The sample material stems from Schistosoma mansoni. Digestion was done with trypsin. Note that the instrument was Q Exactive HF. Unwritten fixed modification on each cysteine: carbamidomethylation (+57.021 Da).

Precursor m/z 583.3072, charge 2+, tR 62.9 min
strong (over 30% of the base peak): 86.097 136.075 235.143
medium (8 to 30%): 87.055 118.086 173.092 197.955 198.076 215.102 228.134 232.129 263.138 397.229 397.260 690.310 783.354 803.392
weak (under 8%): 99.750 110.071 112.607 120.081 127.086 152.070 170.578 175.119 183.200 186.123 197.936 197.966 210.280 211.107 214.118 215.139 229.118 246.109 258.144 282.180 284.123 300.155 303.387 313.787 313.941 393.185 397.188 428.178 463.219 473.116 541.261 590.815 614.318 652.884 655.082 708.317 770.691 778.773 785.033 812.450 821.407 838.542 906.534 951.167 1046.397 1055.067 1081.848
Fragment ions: 118.09 = y1 +V, 232.13 = y2 +N, 263.14 = b2 +YV, 463.22 = b4 +EA, 708.32 = b7 +TSG, 821.41 = b8 +I, 214.12 = y2-H2O, 215.10 = y2-NH3, 690.31 = b7-H2O, 803.39 = b8-H2O, 235.14 = a2, 173.09 = internal-AT, 211.11 = internal-VE-H2O, 228.13 = internal-LN, 229.12 = internal-VE, 246.11 = internal-TSG, 258.14 = internal-SGI, 300.16 = internal-VEA, 86.10 = immonium L/I, 87.06 = immonium N, 136.08 = immonium Y
Assignment: YVEATSGILNV [99%]
Modifications: none; Chemical formula: C52H84N12O18; Error: -2.4 ppm; Cleavages seen: 6 of 10; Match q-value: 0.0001; Organism: Schistosoma mansoni; Measured neutral mass: 1164.600 Da; Order not fixed by the main ion series: Y1-V2, E3-A4, T5-G7